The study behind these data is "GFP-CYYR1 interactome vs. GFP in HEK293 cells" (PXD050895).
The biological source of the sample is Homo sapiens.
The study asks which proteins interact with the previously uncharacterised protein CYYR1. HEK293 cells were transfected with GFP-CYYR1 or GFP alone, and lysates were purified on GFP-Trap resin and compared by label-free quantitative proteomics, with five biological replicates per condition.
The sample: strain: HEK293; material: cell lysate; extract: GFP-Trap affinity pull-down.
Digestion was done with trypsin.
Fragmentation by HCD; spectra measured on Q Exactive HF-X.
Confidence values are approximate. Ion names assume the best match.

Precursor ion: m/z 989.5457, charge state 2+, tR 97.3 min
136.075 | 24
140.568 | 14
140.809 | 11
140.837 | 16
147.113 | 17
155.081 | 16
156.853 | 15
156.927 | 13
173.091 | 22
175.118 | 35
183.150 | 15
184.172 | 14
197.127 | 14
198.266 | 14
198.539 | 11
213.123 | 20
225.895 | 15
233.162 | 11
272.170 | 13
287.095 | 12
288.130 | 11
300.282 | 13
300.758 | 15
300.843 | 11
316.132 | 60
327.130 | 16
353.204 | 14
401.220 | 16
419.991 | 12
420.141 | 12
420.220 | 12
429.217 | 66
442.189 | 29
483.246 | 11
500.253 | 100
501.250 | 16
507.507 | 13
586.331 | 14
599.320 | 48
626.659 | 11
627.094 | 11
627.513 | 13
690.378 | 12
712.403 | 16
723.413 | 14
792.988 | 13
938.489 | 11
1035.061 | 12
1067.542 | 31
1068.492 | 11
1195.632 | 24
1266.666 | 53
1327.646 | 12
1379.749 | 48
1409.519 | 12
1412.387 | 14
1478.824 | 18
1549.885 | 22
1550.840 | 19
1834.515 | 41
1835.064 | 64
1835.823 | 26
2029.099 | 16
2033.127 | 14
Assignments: 175.118 y1 +R; 1067.542 y8; 1195.632 y9 +K; 1266.666 y10 +A; 1379.749 y11 +I; 690.378 y11^2+; 1478.824 y12 +V; 1549.885 y13 +A; 213.123 b2 +(+42.01)-AV; 316.132 b3 +C; 429.217 b4 +I; 500.253 b5 +A; 599.320 b6 +V; 712.403 b7 +I; 401.220 a4; 136.075 imm Y
Best hit: (+42.01)-AVCIAVIAKENYPLYIR
P(correct): 99%
PTMs: acetylation on the N-terminus
Theoretical neutral mass: 1977.0758 Da
Mass error: +0.6 ppm
Intensity explained: 44%
Cleavages seen: 9 of 16
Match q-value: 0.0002
Protein's organism: Homo sapiens
Order not shown by the fragments: A1-V2, E10-I16